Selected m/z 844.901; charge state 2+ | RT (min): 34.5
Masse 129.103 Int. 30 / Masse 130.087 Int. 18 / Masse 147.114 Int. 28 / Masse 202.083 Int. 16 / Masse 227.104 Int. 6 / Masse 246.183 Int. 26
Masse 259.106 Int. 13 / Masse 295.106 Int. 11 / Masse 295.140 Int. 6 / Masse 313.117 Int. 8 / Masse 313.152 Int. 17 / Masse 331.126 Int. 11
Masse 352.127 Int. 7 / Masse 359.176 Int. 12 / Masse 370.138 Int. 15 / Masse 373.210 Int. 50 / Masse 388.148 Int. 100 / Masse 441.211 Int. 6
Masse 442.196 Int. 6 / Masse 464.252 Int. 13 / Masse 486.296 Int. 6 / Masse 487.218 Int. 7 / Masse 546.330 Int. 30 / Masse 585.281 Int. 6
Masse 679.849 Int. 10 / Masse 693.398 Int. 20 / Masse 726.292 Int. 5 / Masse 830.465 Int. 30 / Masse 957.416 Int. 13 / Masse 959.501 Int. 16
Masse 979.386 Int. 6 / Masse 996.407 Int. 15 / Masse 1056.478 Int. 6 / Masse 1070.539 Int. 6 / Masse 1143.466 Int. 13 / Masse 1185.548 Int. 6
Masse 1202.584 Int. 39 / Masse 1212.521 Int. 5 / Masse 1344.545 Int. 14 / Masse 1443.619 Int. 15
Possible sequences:
  [Acetyl]-SSNGVDQEHFSNVVK, 99%
Elemental formula: C71H109N21O27
Explained intensity: 74%
Taxon: Homo sapiens
Neutral mass: 1687.787 Da
Stretches of unproven order: S1-N3, D6-Q7, S11-N12
What each peak is:
147.11: y(1)+ +K
246.18: y(2)+ +V
546.33: y(5)+ +SNV
693.40: y(6)+ +F
830.47: y(7)+ +H
959.50: y(8)+ +E
1202.58: y(10)+ +DQ
679.85: y(12)++ +GV
331.13: b(3)+ +[Acetyl]-SSN
388.15: b(4)+ +G
487.22: b(5)+ +V
996.41: b(9)+
1143.47: b(10)+ +F
1344.55: b(12)+ +SN
1443.62: b(13)+ +V
129.10: y(1)-H2O+
130.09: y(1)-NH3+
1070.54: y(9)-NH3+
1185.55: y(10)-NH3+
313.12: b(3)-H2O+
370.14: b(4)-H2O+
979.39: b(9)-NH3+
202.08: int SN
259.11: int SNG

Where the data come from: Origin (species): Homo sapiens. Fragmented by HCD.